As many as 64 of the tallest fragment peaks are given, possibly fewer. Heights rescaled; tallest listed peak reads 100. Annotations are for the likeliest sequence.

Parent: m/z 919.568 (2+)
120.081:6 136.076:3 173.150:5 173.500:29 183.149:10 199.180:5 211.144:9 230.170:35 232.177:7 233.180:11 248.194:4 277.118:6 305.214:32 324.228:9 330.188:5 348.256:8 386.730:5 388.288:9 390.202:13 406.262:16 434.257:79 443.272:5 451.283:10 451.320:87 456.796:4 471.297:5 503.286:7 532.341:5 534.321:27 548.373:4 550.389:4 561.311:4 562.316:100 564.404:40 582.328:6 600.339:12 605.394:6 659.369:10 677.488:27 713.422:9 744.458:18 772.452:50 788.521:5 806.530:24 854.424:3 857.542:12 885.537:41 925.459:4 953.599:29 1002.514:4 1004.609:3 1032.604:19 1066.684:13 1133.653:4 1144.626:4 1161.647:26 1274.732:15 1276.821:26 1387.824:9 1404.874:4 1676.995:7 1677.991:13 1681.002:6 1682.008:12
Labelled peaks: 451.320: y1 +K(+304.21), 564.404: y2 +L, 677.488: y3 +L, 806.530: y4 +E, 953.599: y5 +F, 1066.684: y6 +L, 1276.821: y8 +PL, 1404.874: y9 +Q, 434.257: b1 +(+304.21)-E, 562.316: b2 +Q, 659.369: b3 +P, 772.452: b4 +L, 885.537: b5 +L, 1032.604: b6 +F, 1161.647: b7 +E, 1274.732: b8 +L, 1387.824: b9 +L, 788.521: y4-18, 1144.626: b7-17, 406.262: a1, 534.321: a2, 744.458: a4, 857.542: a5, 1004.609: a6, 1133.653: a7, 183.149: int(PL-28), 211.144: int(PL), 277.118: int(FE), 324.228: int(PLL), 390.202: int(LFE), 471.297: int(PLLF), 503.286: int(LLFE), 600.339: int(PLLFE), 713.422: int(PLLFEL), 120.081: immonium F, 305.214: whole tag
Call: (+304.21)-EQPLLFELLK(+304.21)
Conf.: 0.99
PTMs: a TMTpro tag on the N-terminus and a TMTpro tag on K10
Calculated mass: 1837.1210 Da
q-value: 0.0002
Protein match: Similar to RIKEN cDNA 1110055N21 (Predicted) (Ints5, A6HZX2)
Organism: Rattus norvegicus

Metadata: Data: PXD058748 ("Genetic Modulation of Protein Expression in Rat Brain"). Organism(s): Rattus norvegicus. Sample conditions: material: whole brain. Digestion enzyme: trypsin. Fragmentation: HCD; instrument: Orbitrap Fusion.